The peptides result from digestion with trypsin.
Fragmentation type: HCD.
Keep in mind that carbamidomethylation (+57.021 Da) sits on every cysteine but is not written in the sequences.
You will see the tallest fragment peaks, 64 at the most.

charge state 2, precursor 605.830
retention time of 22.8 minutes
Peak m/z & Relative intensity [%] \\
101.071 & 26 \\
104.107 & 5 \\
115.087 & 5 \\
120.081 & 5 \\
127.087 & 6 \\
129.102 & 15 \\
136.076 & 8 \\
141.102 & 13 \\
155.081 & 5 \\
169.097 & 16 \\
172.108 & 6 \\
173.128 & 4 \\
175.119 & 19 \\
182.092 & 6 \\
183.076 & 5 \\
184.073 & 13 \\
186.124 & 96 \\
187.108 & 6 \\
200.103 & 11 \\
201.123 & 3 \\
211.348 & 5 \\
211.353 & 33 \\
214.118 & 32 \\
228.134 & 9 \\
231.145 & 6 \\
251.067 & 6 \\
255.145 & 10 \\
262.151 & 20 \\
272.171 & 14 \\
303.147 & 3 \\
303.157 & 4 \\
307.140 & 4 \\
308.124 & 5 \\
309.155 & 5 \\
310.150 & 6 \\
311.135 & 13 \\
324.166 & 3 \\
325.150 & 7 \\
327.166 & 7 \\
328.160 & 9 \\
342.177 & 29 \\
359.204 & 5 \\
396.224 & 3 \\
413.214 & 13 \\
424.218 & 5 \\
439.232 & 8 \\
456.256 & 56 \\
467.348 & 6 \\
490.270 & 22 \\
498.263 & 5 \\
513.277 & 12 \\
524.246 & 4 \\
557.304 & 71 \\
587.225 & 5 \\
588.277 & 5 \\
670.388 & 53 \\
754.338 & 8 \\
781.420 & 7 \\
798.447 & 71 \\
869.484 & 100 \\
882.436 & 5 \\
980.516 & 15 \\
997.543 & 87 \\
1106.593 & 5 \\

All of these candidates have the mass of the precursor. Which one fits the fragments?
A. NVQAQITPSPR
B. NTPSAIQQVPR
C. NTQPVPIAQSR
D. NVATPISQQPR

Chosen: A (NVQAQITPSPR). The counts of b and y ions that match are 12 for A, 2 for B, 2 for C and 4 for D.

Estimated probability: 99%
Fragment ions:
y8 869.484
a2 186.124
y9 997.543
y7 798.447
y5 557.304
y4 456.256
y6 670.388
b2 214.118
b3 342.177
imm Q 101.071
y9-H2O++ 490.270
y1 175.119
y9-NH3 980.516
y2 272.171
b4 413.214
internal-QA 200.103
y2-NH3 255.145
internal-VQ 228.134
internal-QAQ 328.160
y4-NH3 439.232
y7-NH3 781.420
b3-NH3 325.150
internal-QA-CO 172.108
y3 359.204
b5-NH3 524.246
b3-H2O 324.166